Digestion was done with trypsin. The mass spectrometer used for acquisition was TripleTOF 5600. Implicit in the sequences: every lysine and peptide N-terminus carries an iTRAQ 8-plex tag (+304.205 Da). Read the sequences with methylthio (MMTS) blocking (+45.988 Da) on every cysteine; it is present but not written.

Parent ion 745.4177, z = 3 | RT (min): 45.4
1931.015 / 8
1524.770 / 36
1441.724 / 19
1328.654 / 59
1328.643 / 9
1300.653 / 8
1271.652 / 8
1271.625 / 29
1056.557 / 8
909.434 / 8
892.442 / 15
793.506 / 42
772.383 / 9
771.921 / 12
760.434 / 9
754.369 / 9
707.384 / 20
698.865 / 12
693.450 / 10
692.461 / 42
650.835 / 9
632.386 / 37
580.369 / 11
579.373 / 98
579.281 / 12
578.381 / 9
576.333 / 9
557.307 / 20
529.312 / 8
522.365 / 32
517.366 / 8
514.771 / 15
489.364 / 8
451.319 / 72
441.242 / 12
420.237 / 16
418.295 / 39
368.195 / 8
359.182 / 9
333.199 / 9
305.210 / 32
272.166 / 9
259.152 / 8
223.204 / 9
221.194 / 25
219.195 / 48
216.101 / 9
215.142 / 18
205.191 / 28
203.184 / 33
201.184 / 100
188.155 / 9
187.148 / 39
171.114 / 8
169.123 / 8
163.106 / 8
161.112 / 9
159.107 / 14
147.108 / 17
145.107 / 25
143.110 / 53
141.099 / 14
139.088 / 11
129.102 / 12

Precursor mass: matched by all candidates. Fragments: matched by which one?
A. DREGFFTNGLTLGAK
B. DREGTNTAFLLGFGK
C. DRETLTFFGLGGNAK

Candidate A: DREGFFTNGLTLGAK.

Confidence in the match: very high
Peak labels: {"cleaved tag": 305.210, "b1": 420.237, "y1": 451.319, "y2": 522.365, "b2": 576.333, "y3": 579.373, "y4": 692.461, "y5": 793.506, "b5-NH3": 892.442, "b6": 1056.557, "b8": 1271.625, "a9": 1300.653, "b9": 1328.654, "b10": 1441.724, "b11-H2O": 1524.770}